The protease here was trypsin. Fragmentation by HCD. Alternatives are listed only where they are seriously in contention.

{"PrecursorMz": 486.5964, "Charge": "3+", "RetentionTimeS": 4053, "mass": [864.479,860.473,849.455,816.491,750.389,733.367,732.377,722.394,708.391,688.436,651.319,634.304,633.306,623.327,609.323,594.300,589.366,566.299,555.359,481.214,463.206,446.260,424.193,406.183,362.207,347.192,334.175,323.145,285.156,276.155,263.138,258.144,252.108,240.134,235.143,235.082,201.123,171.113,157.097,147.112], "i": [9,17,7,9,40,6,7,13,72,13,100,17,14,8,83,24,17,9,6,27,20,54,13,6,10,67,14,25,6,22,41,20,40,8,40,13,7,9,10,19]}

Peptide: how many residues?
Residues: 14.

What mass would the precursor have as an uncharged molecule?
The m/z less the proton mass (1.00728), all multiplied by 3, is 1456.767 Da.

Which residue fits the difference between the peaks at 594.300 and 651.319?
The residue matching the gap of 57.019 is glycine (G), residue mass 57.021.

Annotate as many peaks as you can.
y1 147.112
internal GV 157.097
internal GL 171.113
b2-NH3 235.082
internal VY-CO 235.143
b2 252.108
y2-H2O 258.144
internal VY 263.138
y2 276.155
b3 323.145
internal YVA 334.175
y3 347.192
internal VVY 362.207
b4-H2O 406.183
b4 424.193
y4 446.260
b5-H2O 463.206
b5 481.214
a6 566.299
b6 594.300
y5 609.323
a7 623.327
b7-H2O 633.306
b7 651.319
y6 708.391
a8 722.394
b8-H2O 732.377
b8-NH3 733.367
b8 750.389
b9 849.455
y8 864.479

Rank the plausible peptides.
NHATGLGVVYVAEK
Est. probability: 99%